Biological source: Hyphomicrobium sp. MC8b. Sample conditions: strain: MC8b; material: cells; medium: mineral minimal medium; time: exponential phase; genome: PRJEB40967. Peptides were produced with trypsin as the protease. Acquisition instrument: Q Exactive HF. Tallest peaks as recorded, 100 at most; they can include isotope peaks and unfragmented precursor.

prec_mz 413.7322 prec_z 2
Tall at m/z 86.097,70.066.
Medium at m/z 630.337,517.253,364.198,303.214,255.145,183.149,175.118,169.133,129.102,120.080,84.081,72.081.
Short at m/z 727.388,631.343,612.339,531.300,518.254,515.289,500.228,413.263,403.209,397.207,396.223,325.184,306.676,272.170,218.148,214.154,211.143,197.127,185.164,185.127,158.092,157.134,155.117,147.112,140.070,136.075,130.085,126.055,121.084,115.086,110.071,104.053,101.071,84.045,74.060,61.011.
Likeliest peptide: VPINMPR
Est. probability: 99%
Formula: C36H63N11O9S
Calculated mass: 825.4531 Da
Matched intensity: 67%
Cleavages seen: 6 of 6
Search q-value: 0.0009
Source protein: Permuted papain-like amidase enzyme, YaeF/YiiX, C92 family (SAMN04488557_0616, A0A1I7MWS5)
Position in protein: 393-399
Neutral mass: 825.450 Da
Annotation:
- immonium P, 70.07
- immonium V, 72.08
- immonium L/I, 86.10
- immonium M, 104.05
- y1-NH3, 158.09
- a2, 169.13
- y1, 175.12
- int PI-CO, 183.15
- b2, 197.13
- int PI, 211.14
- y2-NH3, 255.15
- y2, 272.17
- int PIN, 325.18
- y6++, 364.20
- y3, 403.21
- y4-NH3, 500.23
- y4, 517.25
- y4 M+1, 518.25
- y5, 630.34
- y5 M+1, 631.34
- y6, 727.39